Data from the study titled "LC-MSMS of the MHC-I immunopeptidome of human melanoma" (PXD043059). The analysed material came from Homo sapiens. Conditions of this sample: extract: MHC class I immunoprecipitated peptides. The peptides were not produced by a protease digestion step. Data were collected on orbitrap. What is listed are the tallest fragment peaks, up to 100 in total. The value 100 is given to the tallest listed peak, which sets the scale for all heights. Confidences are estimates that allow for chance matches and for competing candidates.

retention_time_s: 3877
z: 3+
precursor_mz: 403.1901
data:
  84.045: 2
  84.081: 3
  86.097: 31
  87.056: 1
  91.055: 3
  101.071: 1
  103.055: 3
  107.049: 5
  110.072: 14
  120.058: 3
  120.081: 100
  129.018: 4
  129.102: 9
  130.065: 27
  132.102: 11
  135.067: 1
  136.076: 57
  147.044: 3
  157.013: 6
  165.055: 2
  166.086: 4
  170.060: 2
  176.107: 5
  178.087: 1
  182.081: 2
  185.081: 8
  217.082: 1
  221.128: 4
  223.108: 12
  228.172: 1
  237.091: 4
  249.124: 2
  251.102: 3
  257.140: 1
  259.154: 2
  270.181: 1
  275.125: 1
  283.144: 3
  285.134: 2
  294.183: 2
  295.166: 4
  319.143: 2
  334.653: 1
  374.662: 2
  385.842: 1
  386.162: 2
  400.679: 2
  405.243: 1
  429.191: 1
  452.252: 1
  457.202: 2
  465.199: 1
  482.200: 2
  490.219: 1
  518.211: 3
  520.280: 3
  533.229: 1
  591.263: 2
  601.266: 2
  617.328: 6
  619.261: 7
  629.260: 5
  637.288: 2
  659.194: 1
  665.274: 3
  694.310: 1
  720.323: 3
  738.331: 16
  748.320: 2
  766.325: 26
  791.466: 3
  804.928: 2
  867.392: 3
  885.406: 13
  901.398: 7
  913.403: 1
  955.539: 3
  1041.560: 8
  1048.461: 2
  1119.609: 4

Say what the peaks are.
84.045 [Q-NH3 immonium] | 86.097 [L/I immonium] | 101.071 [Q immonium] | 110.072 [H immonium] | 120.081 [F immonium] | 132.102 [y1] | 136.076 [Y immonium] | 217.082 [int TD] | 221.128 [a2] | 249.124 [b2] | 257.140 [int HF-CO] | 275.125 [int HH] | 285.134 [int HF] | 295.166 [y2] | 374.662 [b6-H2O++] | 457.202 [b7++] | 482.200 [int TDQH] | 518.211 [int DQHH] | 629.260 [b5] | 738.331 [a6] | 748.320 [b6-H2O] | 766.325 [b6] | 885.406 [a7] | 913.403 [b7]

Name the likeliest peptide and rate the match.
FTDQHHFYL (strong)

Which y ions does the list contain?
y1 and y2.

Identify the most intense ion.
The annotation at m/z 120.081 is F immonium, which stands for the immonium ion of phenylalanine.